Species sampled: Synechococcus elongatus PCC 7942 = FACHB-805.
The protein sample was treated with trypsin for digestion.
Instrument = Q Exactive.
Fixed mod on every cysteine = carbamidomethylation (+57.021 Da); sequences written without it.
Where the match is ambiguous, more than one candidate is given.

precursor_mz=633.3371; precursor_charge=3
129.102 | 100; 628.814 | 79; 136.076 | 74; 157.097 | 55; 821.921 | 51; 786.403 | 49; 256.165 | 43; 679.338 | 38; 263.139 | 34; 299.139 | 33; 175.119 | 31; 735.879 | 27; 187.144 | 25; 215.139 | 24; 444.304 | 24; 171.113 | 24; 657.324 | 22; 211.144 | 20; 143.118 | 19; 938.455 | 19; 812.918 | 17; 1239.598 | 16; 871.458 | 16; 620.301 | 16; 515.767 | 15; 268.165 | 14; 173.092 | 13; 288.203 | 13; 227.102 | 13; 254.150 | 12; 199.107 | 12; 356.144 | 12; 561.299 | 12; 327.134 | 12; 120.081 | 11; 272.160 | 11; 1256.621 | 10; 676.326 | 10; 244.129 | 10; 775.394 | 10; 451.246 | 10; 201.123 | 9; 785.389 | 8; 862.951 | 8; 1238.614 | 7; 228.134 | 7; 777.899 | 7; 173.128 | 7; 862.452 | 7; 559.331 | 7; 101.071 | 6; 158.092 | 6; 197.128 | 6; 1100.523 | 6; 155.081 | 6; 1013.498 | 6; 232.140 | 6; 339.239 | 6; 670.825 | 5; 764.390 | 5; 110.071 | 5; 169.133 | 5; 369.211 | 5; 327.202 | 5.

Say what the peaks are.
129.102,a2
143.118,int(VA-CO)
155.081,int(AT-H2O)
157.097,b2
158.092,y1-NH3
171.113,int(VA)
173.092,int(AT)
175.119,y1
187.144,int(TL-CO)
197.128,int(TL-H2O)
199.107,int(TP)
215.139,int(TL)
227.102,int(PE)
254.150,int(VAT-H2O)
256.165,b3
272.160,int(VAT)
288.203,y2
327.202,b4
356.144,int(PEE)
444.304,y3
451.246,y7²⁺
515.767,y8²⁺
559.331,y4
620.301,y10-NH3²⁺
628.814,y10²⁺
670.825,y11-NH3²⁺
679.338,y11²⁺
735.879,y12²⁺
785.389,y6-NH3
786.403,y13²⁺
812.918,y14-H2O²⁺
821.921,y14²⁺
862.452,b16²⁺
862.951,y15-NH3²⁺
871.458,y15²⁺
1013.498,y8-NH3
1238.614,y10-H2O
1239.598,y10-NH3
1256.621,y10

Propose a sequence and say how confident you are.
GVVATLTPEEVNEDRLR (confident, 99%)

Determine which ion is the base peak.
Identity of m/z 129.102: a2 - the first 2 residues (GV), charge 1+, minus CO.

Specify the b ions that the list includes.
b2, b3, b4 and b16.

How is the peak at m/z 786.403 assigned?
Identity of m/z 786.403: y13²⁺ - the last 13 residues (TLTPEEVNEDRLR), charge 2+.